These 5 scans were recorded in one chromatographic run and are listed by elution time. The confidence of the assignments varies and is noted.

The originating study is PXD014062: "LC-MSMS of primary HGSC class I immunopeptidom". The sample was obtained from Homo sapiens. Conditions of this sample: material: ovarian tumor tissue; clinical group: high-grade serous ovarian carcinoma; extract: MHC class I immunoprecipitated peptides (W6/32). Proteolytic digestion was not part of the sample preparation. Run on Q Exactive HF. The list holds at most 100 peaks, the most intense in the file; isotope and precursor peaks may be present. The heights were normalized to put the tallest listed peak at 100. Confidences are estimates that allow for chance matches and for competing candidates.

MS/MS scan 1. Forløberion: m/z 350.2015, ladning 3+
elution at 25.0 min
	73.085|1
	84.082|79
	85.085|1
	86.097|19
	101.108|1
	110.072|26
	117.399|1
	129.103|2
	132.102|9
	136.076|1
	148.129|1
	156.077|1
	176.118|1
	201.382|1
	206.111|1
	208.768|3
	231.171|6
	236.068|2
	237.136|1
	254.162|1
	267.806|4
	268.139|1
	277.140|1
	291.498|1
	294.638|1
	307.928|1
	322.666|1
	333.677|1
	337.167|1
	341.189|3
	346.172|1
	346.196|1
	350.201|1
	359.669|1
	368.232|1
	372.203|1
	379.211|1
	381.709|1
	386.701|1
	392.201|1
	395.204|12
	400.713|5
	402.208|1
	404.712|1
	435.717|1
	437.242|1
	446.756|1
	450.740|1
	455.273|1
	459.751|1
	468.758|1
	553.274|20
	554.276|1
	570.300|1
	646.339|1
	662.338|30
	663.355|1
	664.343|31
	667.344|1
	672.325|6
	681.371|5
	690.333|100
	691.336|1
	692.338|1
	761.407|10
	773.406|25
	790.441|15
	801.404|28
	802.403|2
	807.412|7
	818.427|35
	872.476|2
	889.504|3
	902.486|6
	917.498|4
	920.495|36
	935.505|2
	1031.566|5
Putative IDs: unassigned
Neutral mass: 1047.583 Da

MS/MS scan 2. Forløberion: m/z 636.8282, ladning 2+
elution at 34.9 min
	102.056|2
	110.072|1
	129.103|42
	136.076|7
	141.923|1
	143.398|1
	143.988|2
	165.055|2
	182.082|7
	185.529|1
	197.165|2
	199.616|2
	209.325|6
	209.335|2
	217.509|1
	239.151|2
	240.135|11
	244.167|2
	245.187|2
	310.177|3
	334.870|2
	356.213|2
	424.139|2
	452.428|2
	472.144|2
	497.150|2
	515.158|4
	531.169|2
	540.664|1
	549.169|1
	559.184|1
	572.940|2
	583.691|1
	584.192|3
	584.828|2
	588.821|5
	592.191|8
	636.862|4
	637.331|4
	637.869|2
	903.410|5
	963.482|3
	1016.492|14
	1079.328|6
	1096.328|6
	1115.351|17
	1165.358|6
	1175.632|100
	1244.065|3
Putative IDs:
#1 KQIYTAEEKY: 0.90
Mods: none
Neutral mass: 1271.642 Da
Order not shown by the fragments: K1-Q2, Y4-E8
Peak identities:
- y1, 182.082
- y2, 310.177
- y7, 903.410
- y8, 1016.492
- b8, 963.482
- b2-H2O, 239.151
- b2-NH3, 240.135
- imm E, 102.056
- imm Y, 136.076

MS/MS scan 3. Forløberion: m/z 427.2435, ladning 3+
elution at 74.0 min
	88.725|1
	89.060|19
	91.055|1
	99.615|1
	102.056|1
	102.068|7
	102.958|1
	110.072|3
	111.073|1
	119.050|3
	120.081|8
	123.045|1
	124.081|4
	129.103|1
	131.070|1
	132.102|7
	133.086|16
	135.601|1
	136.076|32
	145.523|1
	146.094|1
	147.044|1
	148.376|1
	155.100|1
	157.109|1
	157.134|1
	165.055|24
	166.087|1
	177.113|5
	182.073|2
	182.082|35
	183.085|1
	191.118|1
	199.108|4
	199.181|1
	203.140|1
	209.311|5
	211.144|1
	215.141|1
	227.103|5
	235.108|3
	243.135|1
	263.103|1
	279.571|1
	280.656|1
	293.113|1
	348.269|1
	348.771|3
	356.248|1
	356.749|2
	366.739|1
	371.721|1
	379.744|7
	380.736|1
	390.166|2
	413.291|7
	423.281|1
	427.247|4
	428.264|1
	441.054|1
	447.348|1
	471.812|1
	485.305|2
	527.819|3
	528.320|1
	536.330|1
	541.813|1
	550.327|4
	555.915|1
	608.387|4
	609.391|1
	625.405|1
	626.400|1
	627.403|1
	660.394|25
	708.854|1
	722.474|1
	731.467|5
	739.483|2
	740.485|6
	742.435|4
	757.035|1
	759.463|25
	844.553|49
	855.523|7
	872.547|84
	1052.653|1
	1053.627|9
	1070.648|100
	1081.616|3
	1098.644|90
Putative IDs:
#1 RLFSRVIPEY: 0.99
Mods: none
Neutral mass: 1278.709 Da
Order not shown by the fragments: R1-L2, F3-R5
Peak identities:
- y1, 182.082
- b2²⁺, 135.601
- b5, 660.394
- b6, 759.463
- b7, 872.547
- b8²⁺, 485.305
- b9, 1098.644
- y2-H2O, 293.113
- y3-H2O, 390.166
- b6-NH3, 742.435
- b6-NH3²⁺, 371.721
- b7-NH3, 855.523
- b9-NH3, 1081.616
- a6, 731.467
- a7, 844.553
- a9, 1070.648
- prec³⁺, 427.247
- internal PE-CO, 199.108
- internal IP, 211.144
- internal PE, 227.103
- internal FS, 235.108
- imm E, 102.056
- imm F, 120.081
- imm Y, 136.076
- y1 isotope, 183.085

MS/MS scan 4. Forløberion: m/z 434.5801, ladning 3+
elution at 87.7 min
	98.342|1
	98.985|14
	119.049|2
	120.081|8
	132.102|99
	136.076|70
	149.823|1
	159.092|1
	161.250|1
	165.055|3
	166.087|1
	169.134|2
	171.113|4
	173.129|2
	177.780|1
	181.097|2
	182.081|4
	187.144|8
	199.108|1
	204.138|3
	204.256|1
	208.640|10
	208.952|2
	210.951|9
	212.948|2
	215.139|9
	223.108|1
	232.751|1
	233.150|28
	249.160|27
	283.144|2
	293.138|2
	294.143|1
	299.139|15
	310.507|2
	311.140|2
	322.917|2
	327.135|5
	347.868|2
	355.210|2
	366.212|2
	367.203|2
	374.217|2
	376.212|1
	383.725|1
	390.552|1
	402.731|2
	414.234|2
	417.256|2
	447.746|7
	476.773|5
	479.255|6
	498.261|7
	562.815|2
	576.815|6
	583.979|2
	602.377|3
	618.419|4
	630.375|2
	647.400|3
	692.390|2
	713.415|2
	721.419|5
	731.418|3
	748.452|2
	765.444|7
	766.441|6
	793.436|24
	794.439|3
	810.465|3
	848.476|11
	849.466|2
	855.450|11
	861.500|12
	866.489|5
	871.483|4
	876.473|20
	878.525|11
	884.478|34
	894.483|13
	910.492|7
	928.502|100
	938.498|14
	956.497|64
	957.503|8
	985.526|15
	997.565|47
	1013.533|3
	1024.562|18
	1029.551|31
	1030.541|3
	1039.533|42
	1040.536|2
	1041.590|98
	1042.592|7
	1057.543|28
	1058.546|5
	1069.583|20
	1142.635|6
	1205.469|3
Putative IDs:
#1 TPRKFYYITL: 0.99
Mods: none
Neutral mass: 1300.718 Da
Order not shown by the fragments: T1-P2, K4-F5
Peak identities:
- y1, 132.102
- y2, 233.150
- b2, 199.108
- b3, 355.210
- b5, 630.375
- b6, 793.436
- b7, 956.497
- b8, 1069.583
- y2-H2O, 215.139
- b2-H2O, 181.097
- b7-H2O, 938.498
- b9-H2O²⁺, 576.815
- a2, 171.113
- a5, 602.377
- a6, 765.444
- a7, 928.502
- a8, 1041.590
- internal PRKFY, 692.390
- internal PRKFYY, 855.450
- imm F, 120.081
- imm Y, 136.076
- a6 isotope, 766.441
- b6 isotope, 794.439
- b7 isotope, 957.503
- a8 isotope, 1042.592

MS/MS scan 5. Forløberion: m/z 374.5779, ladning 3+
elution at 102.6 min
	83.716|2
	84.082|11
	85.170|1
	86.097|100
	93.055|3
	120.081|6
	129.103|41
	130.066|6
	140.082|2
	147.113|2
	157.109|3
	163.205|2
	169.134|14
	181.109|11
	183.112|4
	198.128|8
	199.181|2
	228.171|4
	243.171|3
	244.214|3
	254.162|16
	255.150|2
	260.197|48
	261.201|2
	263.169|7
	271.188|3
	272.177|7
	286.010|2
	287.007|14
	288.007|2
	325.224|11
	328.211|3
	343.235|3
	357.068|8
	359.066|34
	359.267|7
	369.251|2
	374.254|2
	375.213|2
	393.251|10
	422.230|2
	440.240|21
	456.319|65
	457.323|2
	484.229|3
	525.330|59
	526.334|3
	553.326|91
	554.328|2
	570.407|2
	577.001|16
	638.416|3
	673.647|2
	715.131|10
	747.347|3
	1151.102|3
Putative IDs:
#1 RPWLLPVKL: 0.99
Mods: none
Neutral mass: 1120.712 Da
Order not shown by the fragments: R1-P2, K8-L9
Peak identities:
- y2, 260.197
- y3, 359.267
- y4, 456.319
- b2, 254.162
- b3, 440.240
- b4, 553.326
- y2-NH3, 243.171
- b3-H2O, 422.230
- a4, 525.330
- internal VK, 228.171
- internal PVK, 325.224
- imm K-NH3, 84.082
- imm L/I, 86.097
- y2 isotope, 261.201
- y4 isotope, 457.323
- a4 isotope, 526.334
- b4 isotope, 554.328